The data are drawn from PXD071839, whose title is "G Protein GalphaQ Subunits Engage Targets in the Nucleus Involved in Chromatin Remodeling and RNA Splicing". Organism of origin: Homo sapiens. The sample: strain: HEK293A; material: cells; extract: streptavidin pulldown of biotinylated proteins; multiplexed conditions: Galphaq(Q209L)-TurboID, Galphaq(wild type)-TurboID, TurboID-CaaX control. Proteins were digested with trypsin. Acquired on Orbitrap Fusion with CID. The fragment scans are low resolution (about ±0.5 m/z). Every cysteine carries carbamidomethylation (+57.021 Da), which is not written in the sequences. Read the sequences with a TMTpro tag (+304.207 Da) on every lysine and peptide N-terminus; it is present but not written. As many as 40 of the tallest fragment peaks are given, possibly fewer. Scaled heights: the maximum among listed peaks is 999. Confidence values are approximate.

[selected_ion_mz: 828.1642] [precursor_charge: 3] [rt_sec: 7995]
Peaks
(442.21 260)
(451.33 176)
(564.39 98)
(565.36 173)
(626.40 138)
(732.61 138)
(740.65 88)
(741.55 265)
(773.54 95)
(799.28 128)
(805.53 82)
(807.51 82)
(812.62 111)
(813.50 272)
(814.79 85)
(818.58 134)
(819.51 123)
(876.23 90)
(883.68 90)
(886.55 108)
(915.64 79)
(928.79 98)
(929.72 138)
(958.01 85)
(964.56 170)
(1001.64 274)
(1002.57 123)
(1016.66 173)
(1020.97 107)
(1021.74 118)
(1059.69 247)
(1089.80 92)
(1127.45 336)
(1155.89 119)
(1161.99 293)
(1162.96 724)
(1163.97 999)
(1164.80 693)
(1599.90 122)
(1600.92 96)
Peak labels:
ion	m/z
b1	442.21
y1	451.33
y4^2	564.39
b7^2	565.36
b3	626.40
y7-18^2	732.61
y7^2	741.55
b4	773.54
y8^2	799.28
y2	883.68
b5	886.55
y11^2	964.56
b6	1001.64
b6 13C	1002.57
b12^2	1016.66
y12^2	1020.97
y4	1127.45
b11	1599.90
b11 13C	1600.92
Suggested sequence: HLAFIDQLIEDKK [very strong, 99%]
Monoisotopic mass: 2481.4777 Da
Bonds covered: 10 of 12
Species: Homo sapiens
Stretches of unproven order: E10-D11